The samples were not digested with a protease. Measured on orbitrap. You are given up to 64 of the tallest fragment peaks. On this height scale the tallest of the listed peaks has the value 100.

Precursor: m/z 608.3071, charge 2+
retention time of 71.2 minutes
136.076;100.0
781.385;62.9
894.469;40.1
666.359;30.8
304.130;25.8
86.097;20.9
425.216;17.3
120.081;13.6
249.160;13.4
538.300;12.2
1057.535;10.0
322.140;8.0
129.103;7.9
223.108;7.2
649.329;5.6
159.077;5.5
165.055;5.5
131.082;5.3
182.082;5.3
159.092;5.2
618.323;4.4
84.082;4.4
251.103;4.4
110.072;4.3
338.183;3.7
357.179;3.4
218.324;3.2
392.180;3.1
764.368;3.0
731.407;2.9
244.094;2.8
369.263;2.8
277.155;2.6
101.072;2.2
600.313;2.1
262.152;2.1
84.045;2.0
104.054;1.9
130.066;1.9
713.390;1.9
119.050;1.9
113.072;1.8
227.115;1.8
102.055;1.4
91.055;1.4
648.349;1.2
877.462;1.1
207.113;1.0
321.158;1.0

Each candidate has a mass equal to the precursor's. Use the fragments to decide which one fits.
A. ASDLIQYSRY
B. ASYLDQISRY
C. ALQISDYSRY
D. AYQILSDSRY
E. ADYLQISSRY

B

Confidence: firm, 99%
Peak assignments: imm(Q-NH3) 84.045, imm(L/I) 86.097, imm(Q) 101.072, a2 131.082, imm(Y) 136.076, b2 159.077, y1 182.082, int. SY-CO 223.108, int. DQ 244.094, int. YL-CO 249.160, int. SY 251.103, int. YL 277.155, b3-H2O 304.130, y2-NH3 321.158, b3 322.140, y2 338.183, int. LDQ 357.179, int. YLD 392.180, y3 425.216, y4 538.300, y5-H2O 648.349, y5-NH3 649.329, y5 666.359, y6 781.385, y7 894.469, y8 1057.535